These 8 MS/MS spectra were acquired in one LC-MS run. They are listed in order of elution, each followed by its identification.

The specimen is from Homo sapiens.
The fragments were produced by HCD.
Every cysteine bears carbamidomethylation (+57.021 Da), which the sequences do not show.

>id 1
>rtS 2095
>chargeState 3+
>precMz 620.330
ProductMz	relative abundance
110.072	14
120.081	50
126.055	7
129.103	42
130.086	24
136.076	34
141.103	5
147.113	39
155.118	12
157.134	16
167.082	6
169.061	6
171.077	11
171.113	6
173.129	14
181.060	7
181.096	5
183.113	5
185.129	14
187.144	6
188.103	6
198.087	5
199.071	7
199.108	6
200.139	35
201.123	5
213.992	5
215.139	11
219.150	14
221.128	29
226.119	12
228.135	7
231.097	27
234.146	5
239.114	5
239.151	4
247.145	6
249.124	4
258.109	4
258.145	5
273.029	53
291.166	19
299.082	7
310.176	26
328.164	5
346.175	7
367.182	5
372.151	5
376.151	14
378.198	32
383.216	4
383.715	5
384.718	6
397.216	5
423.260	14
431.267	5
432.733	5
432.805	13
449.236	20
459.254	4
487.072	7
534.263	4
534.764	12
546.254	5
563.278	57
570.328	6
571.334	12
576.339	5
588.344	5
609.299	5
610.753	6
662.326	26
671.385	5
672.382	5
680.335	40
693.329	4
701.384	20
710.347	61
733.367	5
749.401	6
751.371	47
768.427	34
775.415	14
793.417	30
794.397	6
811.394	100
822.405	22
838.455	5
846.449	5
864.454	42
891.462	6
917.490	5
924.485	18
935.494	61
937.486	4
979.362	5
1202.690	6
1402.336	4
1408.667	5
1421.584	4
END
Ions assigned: 147.113 (y1); 234.146 (y2); 291.166 (y3); 378.198 (y4); 449.236 (y5); 563.278 (y6); 710.347 (y7); 811.394 (y8); 924.485 (y9); 185.129 (b2); 680.335 (b7); 793.417 (b8); 397.216 (b8(2+)); 864.454 (b9); 432.733 (b9(2+)); 935.494 (b10); 129.103 (y1-18); 130.086 (y1-17); 546.254 (y6-17); 662.326 (b7-18); 775.415 (b8-18); 846.449 (b9-18); 917.490 (b10-18); 157.134 (a2); 187.144 (internal TL-28); 215.139 (internal TL); 221.128 (internal TF-28); 249.124 (internal TF); 110.072 (Imm-H); 120.081 (Imm-F)
Top hit: IAAHEGTLAAITFNASGSK [99%]
Calculated monoisotopic mass: 1857.9585 Da
Backbone bonds with an ion: 13 of 18
Neutral mass: 1857.968 Da
Order not fixed by the main ion series: I1-A2, A3-T7

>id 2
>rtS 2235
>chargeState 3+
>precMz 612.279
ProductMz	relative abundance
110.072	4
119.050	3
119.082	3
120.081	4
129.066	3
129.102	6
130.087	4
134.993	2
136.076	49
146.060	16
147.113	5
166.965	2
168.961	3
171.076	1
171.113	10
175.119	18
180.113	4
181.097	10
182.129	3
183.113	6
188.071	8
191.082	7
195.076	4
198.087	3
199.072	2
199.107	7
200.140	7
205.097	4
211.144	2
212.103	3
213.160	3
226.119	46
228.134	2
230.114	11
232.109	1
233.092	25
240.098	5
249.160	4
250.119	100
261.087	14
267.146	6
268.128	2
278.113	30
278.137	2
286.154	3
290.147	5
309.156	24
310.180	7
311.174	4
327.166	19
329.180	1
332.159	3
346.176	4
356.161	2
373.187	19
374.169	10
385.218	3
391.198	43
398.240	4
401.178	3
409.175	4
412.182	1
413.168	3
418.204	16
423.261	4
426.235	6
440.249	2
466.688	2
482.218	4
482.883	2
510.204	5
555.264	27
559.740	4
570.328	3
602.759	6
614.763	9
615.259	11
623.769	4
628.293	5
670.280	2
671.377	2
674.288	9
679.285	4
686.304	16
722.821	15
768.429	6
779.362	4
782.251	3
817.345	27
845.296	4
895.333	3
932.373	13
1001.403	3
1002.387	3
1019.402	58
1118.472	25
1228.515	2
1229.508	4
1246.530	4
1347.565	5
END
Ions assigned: 175.119 (y1); 290.147 (y2); 418.204 (y3); 555.264 (y4); 278.137 (y4(2+)); 686.304 (y5); 817.345 (y6); 409.175 (y6(2+)); 932.373 (y7); 466.688 (y7(2+)); 1019.402 (y8); 510.204 (y8(2+)); 1118.472 (y9); 559.740 (y9(2+)); 1246.530 (y10); 623.769 (y10(2+)); 674.288 (y11(2+)); 722.821 (y12(2+)); 482.218 (y12(3+)); 779.362 (y13(2+)); 278.113 (b2); 391.198 (b3); 401.178 (y3-17); 1001.403 (y8-18); 1228.515 (y10-18); 1229.508 (y10-17); 614.763 (y10-18(2+)); 615.259 (y10-17(2+)); 261.087 (b2-17); 373.187 (b3-18); 374.169 (b3-17); 250.119 (a2); 171.113 (internal PT-28); 181.097 (internal PT-18); 199.107 (internal PT); 200.140 (internal QV-28); 211.144 (internal LP); 212.103 (internal TQ-18); 228.134 (internal QV); 230.114 (internal TQ); 309.156 (internal PTQ-18); 327.166 (internal PTQ); 329.180 (internal TQV); 426.235 (internal PTQV); 440.249 (internal LPTQ); 628.293 (internal PTQVSD); 110.072 (Imm-H); 136.076 (Imm-Y)
Top hit: NYLPTQVSDMMHQDR [99%]
Calculated monoisotopic mass: 1833.8138 Da
Backbone bonds with an ion: 13 of 14
Neutral mass: 1833.815 Da
Order not fixed by the main ion series: N1-Y2

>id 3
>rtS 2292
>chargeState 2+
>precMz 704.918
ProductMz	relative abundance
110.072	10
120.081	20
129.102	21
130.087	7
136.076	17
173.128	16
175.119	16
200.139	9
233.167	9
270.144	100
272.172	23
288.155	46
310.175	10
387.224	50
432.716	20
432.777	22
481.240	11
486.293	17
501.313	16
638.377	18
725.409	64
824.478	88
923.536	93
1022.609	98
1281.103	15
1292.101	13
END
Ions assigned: 175.119 (y1); 272.172 (y2); 501.313 (y4); 638.377 (y5); 725.409 (y6); 824.478 (y7); 923.536 (y8); 1022.609 (y9); 288.155 (b3); 387.224 (b4); 486.293 (b5); 270.144 (b3-18); 110.072 (Imm-H)
Top hit: SSLVVVVSHTKPR [99%]
Calculated monoisotopic mass: 1407.8198 Da
Backbone bonds with an ion: 9 of 12
Neutral mass: 1407.821 Da
Order not fixed by the main ion series: S1-L3, T10-K11

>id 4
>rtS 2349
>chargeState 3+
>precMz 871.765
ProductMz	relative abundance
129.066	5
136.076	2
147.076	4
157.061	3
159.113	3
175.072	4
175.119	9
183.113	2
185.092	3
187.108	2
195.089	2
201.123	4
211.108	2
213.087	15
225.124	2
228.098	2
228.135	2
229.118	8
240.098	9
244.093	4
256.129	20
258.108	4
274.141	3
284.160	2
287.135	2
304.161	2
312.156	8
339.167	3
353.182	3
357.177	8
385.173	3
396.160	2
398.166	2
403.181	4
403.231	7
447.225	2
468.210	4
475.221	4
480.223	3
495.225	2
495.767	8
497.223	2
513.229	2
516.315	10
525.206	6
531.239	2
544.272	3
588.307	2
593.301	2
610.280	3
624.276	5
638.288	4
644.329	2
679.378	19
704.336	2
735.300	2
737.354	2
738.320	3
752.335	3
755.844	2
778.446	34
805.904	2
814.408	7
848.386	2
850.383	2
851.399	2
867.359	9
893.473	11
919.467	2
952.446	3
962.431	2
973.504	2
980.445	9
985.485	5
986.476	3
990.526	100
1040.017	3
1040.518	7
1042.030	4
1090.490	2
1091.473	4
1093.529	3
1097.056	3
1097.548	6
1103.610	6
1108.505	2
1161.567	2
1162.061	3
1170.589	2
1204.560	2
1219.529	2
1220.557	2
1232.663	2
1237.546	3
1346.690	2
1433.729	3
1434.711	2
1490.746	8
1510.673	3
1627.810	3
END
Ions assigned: 175.119 (y1); 304.161 (y2); 403.231 (y3); 516.315 (y4); 679.378 (y5); 778.446 (y6); 893.473 (y7); 990.526 (y8); 495.767 (y8(2+)); 1103.610 (y9); 1232.663 (y10); 1346.690 (y11); 1433.729 (y12); 1490.746 (y13); 1627.810 (y14); 814.408 (y14(2+)); 985.485 (y17(2+)); 1042.030 (y18(2+)); 1170.589 (y20(2+)); 175.072 (b2); 274.141 (b3); 403.181 (b4); 531.239 (b5); 644.329 (b6); 986.476 (b9); 1510.673 (b14); 755.844 (b14(2+)); 287.135 (y2-17); 973.504 (y8-17); 919.467 (y16-17(2+)); 1097.056 (y19-18(2+)); 1097.548 (y19-17(2+)); 1161.567 (y20-18(2+)); 1162.061 (y20-17(2+)); 157.061 (b2-18); 256.129 (b3-18); 385.173 (b4-18); 513.229 (b5-18); 147.076 (a2); 159.113 (internal SV-28); 185.092 (internal PD-28); 187.108 (internal SV); 195.089 (internal HG); 201.123 (internal VE-28); 211.108 (internal VE-18); 213.087 (internal PD); 228.135 (internal QV); 229.118 (internal VE); 240.098 (internal EQ-18); 244.093 (internal DQ); 258.108 (internal EQ); 312.156 (internal PDV); 339.167 (internal VEQ-18); 357.177 (internal VEQ); 396.160 (internal HGSN); 475.221 (internal PDVY); 480.223 (internal DQVH); 588.307 (internal PDVYI); 136.076 (Imm-Y)
Top hit: SSVEQLDQVHGSNEIPDVYIVER [99%]
Calculated monoisotopic mass: 2612.2718 Da
Backbone bonds with an ion: 19 of 22
Neutral mass: 2612.273 Da
Order not fixed by the main ion series: D7-V9

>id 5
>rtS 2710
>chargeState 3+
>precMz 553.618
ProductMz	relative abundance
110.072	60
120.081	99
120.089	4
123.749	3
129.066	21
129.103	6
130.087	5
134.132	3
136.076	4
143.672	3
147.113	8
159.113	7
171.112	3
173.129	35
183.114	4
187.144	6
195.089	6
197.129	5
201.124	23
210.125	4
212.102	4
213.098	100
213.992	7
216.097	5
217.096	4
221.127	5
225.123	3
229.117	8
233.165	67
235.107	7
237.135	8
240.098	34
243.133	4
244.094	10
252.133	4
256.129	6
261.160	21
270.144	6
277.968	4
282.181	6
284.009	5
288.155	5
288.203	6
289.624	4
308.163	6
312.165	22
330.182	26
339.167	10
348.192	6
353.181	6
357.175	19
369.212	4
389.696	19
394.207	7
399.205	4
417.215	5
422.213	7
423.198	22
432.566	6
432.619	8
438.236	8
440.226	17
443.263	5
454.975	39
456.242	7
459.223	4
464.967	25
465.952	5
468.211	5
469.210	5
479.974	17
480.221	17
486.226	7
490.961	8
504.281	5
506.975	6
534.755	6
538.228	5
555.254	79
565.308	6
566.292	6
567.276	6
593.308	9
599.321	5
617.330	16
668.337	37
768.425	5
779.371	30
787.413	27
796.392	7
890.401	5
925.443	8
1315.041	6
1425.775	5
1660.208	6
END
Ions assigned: 213.098 (y2); 312.165 (y3); 440.226 (y4); 555.254 (y5); 668.337 (y6); 796.392 (y7); 925.443 (y8); 261.160 (b2); 348.192 (b3); 195.089 (y2-18); 422.213 (y4-18); 423.198 (y4-17); 212.102 (y4-17(2+)); 538.228 (y5-17); 779.371 (y7-17); 389.696 (y7-18(2+)); 330.182 (b3-18); 443.263 (b4-18); 617.330 (b6-18); 233.165 (a2); 173.129 (internal SL-28); 183.114 (internal SL-18); 201.124 (internal SL); 216.097 (internal DQ-28); 217.096 (internal FS-18); 229.117 (internal VE); 235.107 (internal FS); 237.135 (internal VH); 244.094 (internal DQ); 270.144 (internal SLS-18); 288.155 (internal SLS); 339.167 (internal VEQ-18); 357.175 (internal VEQ); 480.221 (internal DQVH); 110.072 (Imm-H); 120.081 (Imm-F)
Top hit: LFSLSSVEQLDQVHG [99%]
Calculated monoisotopic mass: 1657.8312 Da
Backbone bonds with an ion: 9 of 14
Neutral mass: 1657.832 Da
Order not fixed by the main ion series: L1-F2, L4-V7, H14-G15

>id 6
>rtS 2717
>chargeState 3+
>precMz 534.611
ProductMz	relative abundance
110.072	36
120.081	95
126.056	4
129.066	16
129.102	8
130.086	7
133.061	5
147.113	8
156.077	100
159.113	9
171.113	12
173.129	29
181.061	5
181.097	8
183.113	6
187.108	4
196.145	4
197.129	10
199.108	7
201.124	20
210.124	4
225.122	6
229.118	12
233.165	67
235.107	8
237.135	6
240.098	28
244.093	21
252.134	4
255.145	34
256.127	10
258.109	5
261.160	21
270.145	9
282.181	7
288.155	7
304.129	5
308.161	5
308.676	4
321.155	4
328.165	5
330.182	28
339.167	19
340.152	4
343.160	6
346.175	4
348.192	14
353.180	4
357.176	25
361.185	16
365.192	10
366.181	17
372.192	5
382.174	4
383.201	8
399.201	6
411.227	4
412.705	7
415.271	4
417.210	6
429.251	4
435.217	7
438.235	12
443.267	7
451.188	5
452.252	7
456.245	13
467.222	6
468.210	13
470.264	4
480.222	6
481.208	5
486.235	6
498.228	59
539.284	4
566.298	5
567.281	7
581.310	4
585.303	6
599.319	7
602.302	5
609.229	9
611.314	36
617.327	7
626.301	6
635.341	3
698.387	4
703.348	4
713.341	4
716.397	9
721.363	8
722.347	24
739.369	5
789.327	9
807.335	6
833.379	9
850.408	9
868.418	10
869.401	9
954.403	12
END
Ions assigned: 156.077 (y1); 255.145 (y2); 383.201 (y3); 498.228 (y4); 611.314 (y5); 739.369 (y6); 868.418 (y7); 261.160 (b2); 348.192 (b3); 635.341 (b6); 237.135 (y2-18); 365.192 (y3-18); 366.181 (y3-17); 480.222 (y4-18); 481.208 (y4-17); 721.363 (y6-18); 722.347 (y6-17); 361.185 (y6-18(2+)); 850.408 (y7-18); 330.182 (b3-18); 443.267 (b4-18); 617.327 (b6-18); 716.397 (b7-18); 233.165 (a2); 159.113 (internal SV-28); 173.129 (internal SL-28); 183.113 (internal SL-18); 187.108 (internal SV); 201.124 (internal SL); 229.118 (internal VE); 235.107 (internal FS); 240.098 (internal EQ-18); 244.093 (internal DQ); 258.109 (internal EQ); 270.145 (internal SLS-18); 288.155 (internal SLS); 339.167 (internal VEQ-18); 343.160 (internal DQV); 357.176 (internal VEQ); 456.245 (internal LDQV); 470.264 (internal VEQL); 110.072 (Imm-H); 120.081 (Imm-F)
Top hit: LFSLSSVEQLDQVH [99%]
Calculated monoisotopic mass: 1600.8097 Da
Backbone bonds with an ion: 10 of 13
Neutral mass: 1600.811 Da
Order not fixed by the main ion series: L1-F2, L4-S6

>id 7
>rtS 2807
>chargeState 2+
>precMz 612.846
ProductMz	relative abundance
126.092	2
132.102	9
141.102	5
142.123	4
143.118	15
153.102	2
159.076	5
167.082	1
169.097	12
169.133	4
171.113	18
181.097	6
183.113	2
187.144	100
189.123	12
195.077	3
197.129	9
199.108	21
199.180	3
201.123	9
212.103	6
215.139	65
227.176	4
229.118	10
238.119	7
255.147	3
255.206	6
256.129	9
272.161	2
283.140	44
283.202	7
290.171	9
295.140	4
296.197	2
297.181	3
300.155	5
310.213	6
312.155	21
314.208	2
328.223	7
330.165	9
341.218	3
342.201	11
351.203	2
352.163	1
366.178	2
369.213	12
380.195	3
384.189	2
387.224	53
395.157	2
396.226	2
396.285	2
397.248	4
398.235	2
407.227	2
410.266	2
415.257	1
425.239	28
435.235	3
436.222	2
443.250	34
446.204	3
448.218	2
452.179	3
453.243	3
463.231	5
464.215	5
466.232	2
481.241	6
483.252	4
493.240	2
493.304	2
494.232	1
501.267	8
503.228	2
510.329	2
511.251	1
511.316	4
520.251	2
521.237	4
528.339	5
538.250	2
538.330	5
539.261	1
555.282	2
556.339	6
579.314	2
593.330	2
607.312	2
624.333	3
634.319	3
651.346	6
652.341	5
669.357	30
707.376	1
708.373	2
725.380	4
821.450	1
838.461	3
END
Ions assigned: 132.102 (y1); 189.123 (y2); 290.171 (y3); 387.224 (y4); 501.267 (y5); 669.357 (y7); 215.139 (b2); 328.223 (b3); 443.250 (b4); 556.339 (b5); 838.461 (b8); 171.113 (y2-18); 272.161 (y3-18); 369.213 (y4-18); 483.252 (y5-18); 555.282 (y6-17); 651.346 (y7-18); 197.129 (b2-18); 310.213 (b3-18); 425.239 (b4-18); 187.144 (a2); 415.257 (a4); 528.339 (a5); 141.102 (internal PA-28); 159.076 (internal TG); 169.097 (internal PA); 181.097 (internal PT-18); 199.108 (internal PT); 199.180 (internal LL-28); 201.123 (internal LD-28); 212.103 (internal NP); 227.176 (internal LL); 229.118 (internal LD); 238.119 (internal PTG-18); 256.129 (internal PTG); 283.140 (internal PAN); 342.201 (internal LLD); 380.195 (internal PANP); 384.189 (internal ANPT); 396.226 (internal IPAN); 481.241 (internal PANPT)
Top hit: TLLDIPANPTGL [99%]
Calculated monoisotopic mass: 1223.6762 Da
Backbone bonds with an ion: 9 of 11
Neutral mass: 1223.677 Da
Order not fixed by the main ion series: T1-L2, P6-A7

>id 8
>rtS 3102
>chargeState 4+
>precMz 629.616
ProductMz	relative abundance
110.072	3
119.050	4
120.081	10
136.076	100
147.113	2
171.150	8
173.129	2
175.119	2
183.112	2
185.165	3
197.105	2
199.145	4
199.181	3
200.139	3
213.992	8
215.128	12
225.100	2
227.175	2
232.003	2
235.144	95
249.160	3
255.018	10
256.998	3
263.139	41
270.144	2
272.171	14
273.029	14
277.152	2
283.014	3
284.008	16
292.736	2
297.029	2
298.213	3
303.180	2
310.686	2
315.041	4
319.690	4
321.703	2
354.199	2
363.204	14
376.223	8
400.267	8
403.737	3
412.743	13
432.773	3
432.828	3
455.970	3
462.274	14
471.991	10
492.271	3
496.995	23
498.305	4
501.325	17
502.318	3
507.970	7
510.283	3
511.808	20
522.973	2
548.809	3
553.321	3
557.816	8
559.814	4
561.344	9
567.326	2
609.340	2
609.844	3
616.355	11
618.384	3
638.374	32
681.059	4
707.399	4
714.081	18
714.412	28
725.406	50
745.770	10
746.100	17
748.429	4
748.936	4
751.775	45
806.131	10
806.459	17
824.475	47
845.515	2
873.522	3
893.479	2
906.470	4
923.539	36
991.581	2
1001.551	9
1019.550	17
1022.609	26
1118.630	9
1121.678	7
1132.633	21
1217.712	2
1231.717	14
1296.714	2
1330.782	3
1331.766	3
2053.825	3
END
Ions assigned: 175.119 (y1); 272.171 (y2); 400.267 (y3); 638.374 (y5); 319.690 (y5(2+)); 725.406 (y6); 363.204 (y6(2+)); 824.475 (y7); 412.743 (y7(2+)); 923.539 (y8); 462.274 (y8(2+)); 1022.609 (y9); 511.808 (y9(2+)); 1121.678 (y10); 561.344 (y10(2+)); 748.429 (y14(2+)); 681.059 (y18(3+)); 714.081 (y19(3+)); 751.775 (y20(3+)); 806.131 (y21(3+)); 263.139 (b2); 376.223 (b3); 873.522 (b7); 310.686 (y5-18(2+)); 707.399 (y6-18); 354.199 (y6-18(2+)); 806.459 (y7-18); 403.737 (y7-18(2+)); 235.144 (a2); 171.150 (internal VV-28); 197.105 (internal SH-28); 199.145 (internal VV); 225.100 (internal SH); 249.160 (internal YI-28); 277.152 (internal YI); 298.213 (internal VVV); 498.305 (internal IVER); 110.072 (Imm-H); 120.081 (Imm-F); 136.076 (Imm-Y); 714.412 (y19(3+) isotope); 748.936 (y14(2+) isotope)
Top hit: VYIVERLFSSSLVVVVSHTKPR [99%]
Calculated monoisotopic mass: 2514.4322 Da
Backbone bonds with an ion: 15 of 21
Neutral mass: 2514.435 Da
Order not fixed by the main ion series: E5-L7, S9-L12, H18-T19